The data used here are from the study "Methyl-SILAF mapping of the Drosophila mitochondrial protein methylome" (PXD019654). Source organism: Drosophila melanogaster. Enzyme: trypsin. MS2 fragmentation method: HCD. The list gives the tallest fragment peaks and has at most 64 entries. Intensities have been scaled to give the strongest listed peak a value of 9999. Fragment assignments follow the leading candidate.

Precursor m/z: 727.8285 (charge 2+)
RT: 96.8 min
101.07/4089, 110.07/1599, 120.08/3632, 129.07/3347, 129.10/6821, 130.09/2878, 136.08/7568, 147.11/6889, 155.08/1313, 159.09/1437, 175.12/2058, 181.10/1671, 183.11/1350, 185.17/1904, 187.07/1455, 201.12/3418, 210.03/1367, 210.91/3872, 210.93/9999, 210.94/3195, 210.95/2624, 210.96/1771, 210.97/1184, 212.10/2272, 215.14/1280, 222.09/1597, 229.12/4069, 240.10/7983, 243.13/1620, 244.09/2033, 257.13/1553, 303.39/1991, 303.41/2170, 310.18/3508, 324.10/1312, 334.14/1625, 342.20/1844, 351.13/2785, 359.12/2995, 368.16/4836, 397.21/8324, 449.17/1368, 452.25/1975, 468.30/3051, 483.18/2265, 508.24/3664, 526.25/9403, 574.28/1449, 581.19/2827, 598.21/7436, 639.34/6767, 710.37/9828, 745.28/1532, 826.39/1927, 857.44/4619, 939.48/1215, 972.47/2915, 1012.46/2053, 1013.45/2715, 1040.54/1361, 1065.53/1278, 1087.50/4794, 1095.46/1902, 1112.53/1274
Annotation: 147.11 -> y1 +K, 310.18 -> y2 +Y, 397.21 -> y3 +S, 526.25 -> y4 +E, 639.34 -> y5 +I, 710.37 -> y6 +A, 857.44 -> y7 +F, 972.47 -> y8 +D, 1087.50 -> y9 +D, 240.10 -> b2 +(pyro)-QQ, 368.16 -> b3 +Q, 483.18 -> b4 +D, 598.21 -> b5 +D, 745.28 -> b6 +F, 129.10 -> y1-H2O, 130.09 -> y1-NH3, 508.24 -> y4-H2O, 222.09 -> b2-H2O, 351.13 -> b3-NH3, 581.19 -> b5-NH3, 212.10 -> a2, 215.14 -> internal IE-CO, 243.13 -> internal IE, 244.09 -> internal QD, 257.13 -> internal QQ, 334.14 -> internal DFA, 359.12 -> internal QDD, 449.17 -> internal DDFA, 101.07 -> imm(Q), 120.08 -> imm(F), 136.08 -> imm(Y)
Match: (pyro)-QQQDDFAIESYK (0.99)
Elemental formula: C64H91N15O24
Theoretical neutral mass: 1453.6361 Da
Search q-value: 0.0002
From protein: Acetyl-CoA acetyltransferase 1, isoform A (Acat1, Q9W3N9)
Species: Drosophila melanogaster
Measured neutral mass: 1453.642 Da
Residues the ladder does not order: Q1-Q2